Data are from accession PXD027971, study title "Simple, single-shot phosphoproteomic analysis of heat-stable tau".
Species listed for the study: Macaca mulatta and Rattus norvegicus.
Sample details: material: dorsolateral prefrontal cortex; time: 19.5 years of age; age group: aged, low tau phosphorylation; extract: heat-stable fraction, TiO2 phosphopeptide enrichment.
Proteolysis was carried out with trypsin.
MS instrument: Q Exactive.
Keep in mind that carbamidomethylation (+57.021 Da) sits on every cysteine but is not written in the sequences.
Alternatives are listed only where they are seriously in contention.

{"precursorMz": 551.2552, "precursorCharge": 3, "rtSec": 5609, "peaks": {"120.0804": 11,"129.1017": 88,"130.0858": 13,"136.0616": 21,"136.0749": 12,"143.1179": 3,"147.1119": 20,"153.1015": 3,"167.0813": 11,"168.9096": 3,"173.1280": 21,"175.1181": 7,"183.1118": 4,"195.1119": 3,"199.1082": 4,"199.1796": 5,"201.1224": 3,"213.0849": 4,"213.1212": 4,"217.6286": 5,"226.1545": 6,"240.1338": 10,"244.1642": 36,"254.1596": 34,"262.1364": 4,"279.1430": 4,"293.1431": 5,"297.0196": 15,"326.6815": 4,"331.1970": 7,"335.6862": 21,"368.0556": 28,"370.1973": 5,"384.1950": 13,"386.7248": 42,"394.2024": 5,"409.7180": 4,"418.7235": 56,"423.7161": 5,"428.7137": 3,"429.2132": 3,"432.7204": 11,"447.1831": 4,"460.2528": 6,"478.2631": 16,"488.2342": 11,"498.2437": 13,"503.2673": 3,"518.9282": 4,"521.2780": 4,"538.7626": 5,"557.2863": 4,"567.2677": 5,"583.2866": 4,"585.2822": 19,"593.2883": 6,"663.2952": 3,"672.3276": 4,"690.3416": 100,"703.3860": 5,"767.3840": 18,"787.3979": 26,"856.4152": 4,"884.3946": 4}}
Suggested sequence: PRPM(+15.99)SIS(+79.97)PPDFSPK
Confidence: 65%
Lower-ranked matches: PRP(+15.99)MSIS(+79.97)PPDFSPK, 30%
Localization is not certain.
Observed mass: 1650.744 Da
Marked peaks for the first candidate:
- 690.3416: y(6)
- 129.1017: y(1)-H2O
- 244.1642: y(2)
- 254.1596: b(2)
- 787.3979: y(7)
- 173.1280: internal-SI-CO
- 147.1119: y(1)
- 585.2822: b(5)
- 767.3840: b(7)-H3PO4
- 478.2631: y(4)
- 130.0858: y(1)-NH3
- 384.1950: b(7)-H3PO4²⁺
- 498.2437: b(4)
- 120.0804: imm(F)
- 432.7204: b(8)-H3PO4²⁺
- 331.1970: y(3)
- 460.2528: y(4)-H2O
- 593.2883: y(5)
- 226.1545: y(2)-H2O
- 538.7626: b(10)-H3PO4²⁺
- 567.2677: b(5)-H2O
- 394.2024: y(7)²⁺
- 293.1431: b(5)²⁺
- 213.0849: internal-PD
- 856.4152: y(8)-H3PO4
- 183.1118: internal-SI-H2O
- 521.2780: b(5)-CH4SO
- 447.1831: internal-PDFS
- 557.2863: a(5)
- 672.3276: y(6)-H2O
- 429.2132: y(8)-H3PO4²⁺ iso1
- 428.7137: y(8)-H3PO4²⁺
- 201.1224: internal-SI
- 195.1119: internal-PP